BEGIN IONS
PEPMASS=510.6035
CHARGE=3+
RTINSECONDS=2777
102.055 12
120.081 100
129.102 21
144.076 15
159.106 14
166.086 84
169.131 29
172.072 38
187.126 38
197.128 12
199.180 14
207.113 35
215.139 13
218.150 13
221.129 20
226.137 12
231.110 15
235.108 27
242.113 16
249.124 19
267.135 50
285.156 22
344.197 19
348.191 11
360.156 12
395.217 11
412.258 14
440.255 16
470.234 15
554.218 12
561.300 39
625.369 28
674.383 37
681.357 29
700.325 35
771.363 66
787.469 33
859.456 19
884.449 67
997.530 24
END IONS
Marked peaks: y2 +AK = 218.150 | y4 +HD = 470.234 | y6 +TE = 700.325 | y7 +A = 771.363 | y8 +L = 884.449 | y9 +L = 997.530 | b2 +NG = 172.072 | b3 +I = 285.156 | y1-H2O = 129.102 | a2 = 144.076 | imm E = 102.055 | imm F = 120.081
Plausible peptides:
* NGIFTLLATEHDAK | 99%
Mods: none; Error: +0.1 ppm; Explained intensity: 39%; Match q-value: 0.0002; Precursor neutral mass: 1528.789 Da; Order not fixed by the main ion series: N1-G2, F4-T5, T9-E10, H11-D12, A13-K14

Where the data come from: Digested with trypsin.